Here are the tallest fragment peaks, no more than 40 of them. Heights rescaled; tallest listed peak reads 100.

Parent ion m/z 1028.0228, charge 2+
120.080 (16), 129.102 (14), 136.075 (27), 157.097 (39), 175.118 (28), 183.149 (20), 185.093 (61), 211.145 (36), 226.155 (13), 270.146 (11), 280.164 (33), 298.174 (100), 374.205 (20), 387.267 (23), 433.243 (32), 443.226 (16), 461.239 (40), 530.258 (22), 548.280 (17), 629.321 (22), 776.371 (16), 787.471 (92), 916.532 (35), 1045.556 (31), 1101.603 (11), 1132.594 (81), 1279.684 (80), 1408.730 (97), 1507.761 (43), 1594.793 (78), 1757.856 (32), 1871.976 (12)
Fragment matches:
  175.118 y1 +R
  387.267 y3 +IV
  787.471 y7
  916.532 y8 +E
  1045.556 y9 +E
  1132.594 y10 +S
  1279.684 y11 +F
  1408.730 y12 +E
  1507.761 y13 +V
  1594.793 y14 +S
  1757.856 y15 +Y
  185.093 b2 +SP
  298.174 b3 +L
  461.239 b4 +Y
  548.280 b5 +S
  776.371 b7 +VE
  280.164 b3-H2O
  443.226 b4-H2O
  530.258 b5-H2O
  629.321 b6-H2O
  157.097 a2
  433.243 a4
  183.149 internal PL-CO
  211.145 internal PL
  374.205 internal PLY
  120.080 immonium F
  136.075 immonium Y
Peptide matches: {"SPLYSVEFSEEPFGVIVR": 0.99}
Chemical formula: C96H143N21O29
Error: -2.4 ppm
Intensity explained: 95%
Bonds covered: 12 of 17
Protein: Lysosomal alpha-glucosidase (Gaa, Q6P7A9)
Order not fixed by the main ion series: S1-P2, P12-V15, I16-V17

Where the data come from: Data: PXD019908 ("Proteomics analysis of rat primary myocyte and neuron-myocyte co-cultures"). Sample organism: Rattus norvegicus. Digestion of the proteins employed trypsin. Instrument: Q Exactive.